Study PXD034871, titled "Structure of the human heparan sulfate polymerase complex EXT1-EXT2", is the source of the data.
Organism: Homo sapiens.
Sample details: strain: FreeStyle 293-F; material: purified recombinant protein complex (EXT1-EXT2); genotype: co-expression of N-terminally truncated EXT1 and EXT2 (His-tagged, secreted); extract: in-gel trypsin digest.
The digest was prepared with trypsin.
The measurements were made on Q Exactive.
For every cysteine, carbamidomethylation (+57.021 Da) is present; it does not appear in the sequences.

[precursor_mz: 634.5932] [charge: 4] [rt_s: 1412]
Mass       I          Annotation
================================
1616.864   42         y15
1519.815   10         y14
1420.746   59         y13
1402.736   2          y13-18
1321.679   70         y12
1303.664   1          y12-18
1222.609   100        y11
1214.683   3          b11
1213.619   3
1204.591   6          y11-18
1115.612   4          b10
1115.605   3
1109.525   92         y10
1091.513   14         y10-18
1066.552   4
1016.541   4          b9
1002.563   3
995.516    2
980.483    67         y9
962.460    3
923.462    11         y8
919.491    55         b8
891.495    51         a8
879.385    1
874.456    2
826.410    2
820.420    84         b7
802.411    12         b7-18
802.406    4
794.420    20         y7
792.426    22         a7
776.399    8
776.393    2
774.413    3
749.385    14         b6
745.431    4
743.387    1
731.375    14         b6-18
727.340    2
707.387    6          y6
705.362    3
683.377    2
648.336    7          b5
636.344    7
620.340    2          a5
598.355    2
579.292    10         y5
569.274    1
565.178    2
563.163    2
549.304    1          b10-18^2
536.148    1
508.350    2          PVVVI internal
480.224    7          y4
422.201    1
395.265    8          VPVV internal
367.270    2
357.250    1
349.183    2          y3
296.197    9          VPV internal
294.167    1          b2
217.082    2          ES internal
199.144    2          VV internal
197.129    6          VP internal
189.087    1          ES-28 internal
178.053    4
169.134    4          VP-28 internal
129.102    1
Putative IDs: {"HRWPATAVPVVVIEGESKVMSSR": 0.99}
Modifications: none
Precursor mass error: +0.4 ppm
Intensity explained: 91%
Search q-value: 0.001
Species: Homo sapiens